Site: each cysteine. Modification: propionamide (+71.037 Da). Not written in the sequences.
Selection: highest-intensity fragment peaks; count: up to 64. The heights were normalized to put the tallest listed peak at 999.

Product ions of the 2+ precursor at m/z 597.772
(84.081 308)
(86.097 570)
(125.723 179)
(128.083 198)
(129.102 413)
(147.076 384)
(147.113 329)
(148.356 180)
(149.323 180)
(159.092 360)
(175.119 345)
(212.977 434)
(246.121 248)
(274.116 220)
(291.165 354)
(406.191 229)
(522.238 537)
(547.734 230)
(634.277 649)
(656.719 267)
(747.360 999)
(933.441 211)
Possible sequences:
1. SSSWINNDGSK: 0.99
Modified residues: none
Elemental formula: C49H75N15O20
Explained intensity: 67%
Protein: Peroxisomal biogenesis factor 3 (PEX3, A6H7C2)
Protein positions: 221-231
Protein's organism: Bos taurus
Measured neutral mass: 1193.529 Da
Residues the ladder does not order: G9-S10
Peak annotations:
- 147.113: y1
- 291.165: y3
- 406.191: y4
- 634.277: y6
- 747.360: y7
- 933.441: y8
- 129.102: y1-H2O
- 147.076: a2
- 246.121: int SW-CO
- 274.116: int SW
- 84.081: imm K-NH3
- 86.097: imm L/I
- 159.092: imm W

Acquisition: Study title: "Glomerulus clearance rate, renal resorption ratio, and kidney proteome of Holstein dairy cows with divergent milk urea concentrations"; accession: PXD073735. Sampled organism(s): Bos taurus. Sample conditions: strain: German Holstein; material: kidney cortex and medulla; medium: total mixed ration, 15% crude protein. The peptides come from proteins digested with trypsin. The instrument used was Q Exactive HF.